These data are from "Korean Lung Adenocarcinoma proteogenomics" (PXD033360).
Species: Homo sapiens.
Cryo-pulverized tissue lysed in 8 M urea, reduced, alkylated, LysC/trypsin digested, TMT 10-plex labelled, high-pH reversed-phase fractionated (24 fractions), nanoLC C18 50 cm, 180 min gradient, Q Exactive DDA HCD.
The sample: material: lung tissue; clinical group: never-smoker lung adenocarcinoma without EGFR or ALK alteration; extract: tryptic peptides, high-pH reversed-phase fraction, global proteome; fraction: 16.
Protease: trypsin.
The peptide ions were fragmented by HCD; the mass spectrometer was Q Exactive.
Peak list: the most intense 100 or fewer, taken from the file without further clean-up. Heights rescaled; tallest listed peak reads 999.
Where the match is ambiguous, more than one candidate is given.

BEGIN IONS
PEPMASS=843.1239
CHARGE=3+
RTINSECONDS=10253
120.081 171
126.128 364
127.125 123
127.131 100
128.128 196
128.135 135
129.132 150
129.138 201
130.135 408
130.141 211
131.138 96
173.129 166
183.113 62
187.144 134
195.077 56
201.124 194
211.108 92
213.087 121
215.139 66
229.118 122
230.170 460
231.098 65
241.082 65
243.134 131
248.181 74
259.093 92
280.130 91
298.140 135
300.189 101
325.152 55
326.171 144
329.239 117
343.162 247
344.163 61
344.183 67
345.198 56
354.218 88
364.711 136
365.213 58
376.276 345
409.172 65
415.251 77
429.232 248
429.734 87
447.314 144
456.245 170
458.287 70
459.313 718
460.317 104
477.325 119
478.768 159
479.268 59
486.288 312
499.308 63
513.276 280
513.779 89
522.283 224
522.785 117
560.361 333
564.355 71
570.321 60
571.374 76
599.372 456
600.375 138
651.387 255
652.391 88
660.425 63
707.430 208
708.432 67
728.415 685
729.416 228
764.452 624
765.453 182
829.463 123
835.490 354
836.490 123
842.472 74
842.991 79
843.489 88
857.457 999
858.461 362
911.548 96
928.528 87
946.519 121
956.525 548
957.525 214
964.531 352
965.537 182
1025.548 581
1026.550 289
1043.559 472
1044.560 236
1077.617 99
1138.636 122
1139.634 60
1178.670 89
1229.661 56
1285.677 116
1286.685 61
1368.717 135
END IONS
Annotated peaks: y1+ at 376.28, y2+ at 477.33, b2+ at 415.25, b3+ at 486.29, b4+ at 599.37, b5+ at 728.42, b6+ at 857.46, b7+ at 956.53, b8+ at 1043.56, b10+ at 1285.68, y2-H2O+ at 459.31, y3-CH4SO+ at 560.36, y4-CH4SO+ at 707.43, y5-CH4SO+ at 764.45, y6-CH4SO+ at 835.49, y7-CH4SO+ at 964.53, y8-CH4SO+ at 1077.62, y9-CH4SO+ at 1178.67, b8-H2O+ at 1025.55, b9-H2O+ at 1138.64, b11-H2O+ at 1368.72, a4+ at 571.37, a6+ at 829.46, a7+ at 928.53, int. SI-CO at 173.13, int. SI-H2O at 183.11, int. TI-CO at 187.14, int. SI at 201.12, int. EV-H2O at 211.11, int. ET-H2O at 213.09, int. TI at 215.14, int. EV at 229.12, int. ET at 231.10, int. EE-H2O at 241.08, int. LE at 243.13, int. EE at 259.09, int. VSI at 300.19, int. IET-H2O at 326.17, int. IET at 344.18, int. EVSI at 429.23, imm F at 120.08, whole tag at 230.17, reporter at 126.13, reporter at 127.13, reporter at 127.13, reporter at 128.13, reporter at 128.14, reporter at 129.13, reporter at 129.14, reporter at 130.14, reporter at 130.14, reporter at 131.14, y2-H2O+ M+1 at 460.32, b4+ M+1 at 600.38, y4-CH4SO+ M+1 at 708.43, b5+ M+1 at 729.42, y5-CH4SO+ M+1 at 765.45, y6-CH4SO+ M+1 at 836.49, b6+ M+1 at 858.46, b7+ M+1 at 957.53, y7-CH4SO+ M+1 at 965.54, b8-H2O+ M+1 at 1026.55, b8+ M+1 at 1044.56, b9-H2O+ M+1 at 1139.63, b10+ M+1 at 1286.69
First choice: (tmt)-ANALEEVSIETIEAGFM(ox)TK(tmt) [fairly confident]
Elemental formula: C105[13C]8H185N23[15N]2O37S | Monoisotopic mass: 2526.3293 Da | Bonds covered: 10 of 18 | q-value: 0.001 | Protein match: Isocitrate dehydrogenase [NADP] cytoplasmic (IDH1, O75874) | Precursor neutral mass: 2526.350 Da | Termini: one end was not made by the enzyme | Residues whose order the peaks leave open: A1-N2, I9-E10, T11-M17